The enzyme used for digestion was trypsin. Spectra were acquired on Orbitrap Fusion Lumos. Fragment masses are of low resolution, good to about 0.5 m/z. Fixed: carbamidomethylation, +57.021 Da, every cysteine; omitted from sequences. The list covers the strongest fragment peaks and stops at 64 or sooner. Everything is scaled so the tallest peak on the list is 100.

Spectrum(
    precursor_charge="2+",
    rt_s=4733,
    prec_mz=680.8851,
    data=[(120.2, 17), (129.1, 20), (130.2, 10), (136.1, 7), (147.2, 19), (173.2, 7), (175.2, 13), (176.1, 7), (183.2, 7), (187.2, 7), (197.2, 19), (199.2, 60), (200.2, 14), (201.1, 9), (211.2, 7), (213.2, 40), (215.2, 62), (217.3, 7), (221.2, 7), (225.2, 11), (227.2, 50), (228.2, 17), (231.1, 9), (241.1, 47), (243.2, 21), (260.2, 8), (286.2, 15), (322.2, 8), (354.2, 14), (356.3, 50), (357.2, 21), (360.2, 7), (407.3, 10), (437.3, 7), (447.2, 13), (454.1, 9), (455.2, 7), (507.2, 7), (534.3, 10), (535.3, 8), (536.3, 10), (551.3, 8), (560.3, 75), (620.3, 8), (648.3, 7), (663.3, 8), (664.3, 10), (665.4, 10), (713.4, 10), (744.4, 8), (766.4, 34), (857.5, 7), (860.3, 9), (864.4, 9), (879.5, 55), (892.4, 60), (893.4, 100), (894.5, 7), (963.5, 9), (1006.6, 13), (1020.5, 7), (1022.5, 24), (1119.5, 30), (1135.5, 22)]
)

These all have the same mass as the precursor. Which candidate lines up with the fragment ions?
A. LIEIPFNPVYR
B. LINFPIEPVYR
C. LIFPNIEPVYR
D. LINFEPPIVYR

A, which is LIEIPFNPVYR. b and y ion matches: 8 for A, 6 for B, 5 for C and 5 for D.

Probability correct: 99%
Marked peaks: 175.2: y1+; 437.3: y3+; 534.3: y4+; 648.3: y5+; 892.4: y7+; 227.2: b2+; 356.3: b3+; 713.4: b6+; 1006.6: b9-NH3+; 199.2: a2+; 120.2: Imm-F; 136.1: Imm-Y